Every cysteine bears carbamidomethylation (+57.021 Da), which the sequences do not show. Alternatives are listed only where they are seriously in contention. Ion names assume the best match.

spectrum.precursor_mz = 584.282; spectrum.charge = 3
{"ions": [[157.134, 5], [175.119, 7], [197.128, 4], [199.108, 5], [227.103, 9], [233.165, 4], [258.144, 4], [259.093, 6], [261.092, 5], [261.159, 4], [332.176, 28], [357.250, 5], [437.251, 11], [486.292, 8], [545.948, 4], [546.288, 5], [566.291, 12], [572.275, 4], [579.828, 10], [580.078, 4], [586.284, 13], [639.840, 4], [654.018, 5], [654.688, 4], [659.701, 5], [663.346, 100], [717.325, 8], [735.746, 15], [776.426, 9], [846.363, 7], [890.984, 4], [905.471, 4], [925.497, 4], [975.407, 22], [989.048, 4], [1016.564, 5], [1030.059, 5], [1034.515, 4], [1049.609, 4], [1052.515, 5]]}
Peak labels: y1 at 175.119, y3 at 437.251, y4 at 566.291, y5 at 663.346, y5²⁺ at 332.176, y6 at 776.426, y7 at 905.471, y8 at 1034.515, b5 at 586.284, b6 at 717.325, b7 at 846.363, b8 at 975.407, internal PE-CO at 199.108, internal PE at 227.103, internal EE at 259.093, internal ME at 261.092
Possible sequences:
#1 NKDEVMEELPEYVR | 99%
Mods: none
Molecular formula: C75H119N19O27S
Calculated monoisotopic mass: 1749.8244 Da
Explained intensity: 67%
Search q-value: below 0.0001
Order not shown by the fragments: N1-V5, Y12-V13

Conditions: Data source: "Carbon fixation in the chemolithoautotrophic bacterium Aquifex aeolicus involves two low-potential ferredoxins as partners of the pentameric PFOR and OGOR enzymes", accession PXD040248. The material is from Aquifex aeolicus. Recorded for this sample: strain: VF5; material: cells; medium: SME mineral medium with H2/CO2 and thiosulfate; time: late exponential phase; extract: soluble fraction. The enzyme used for digestion was trypsin. Fragmentation: HCD; instrument: Q Exactive.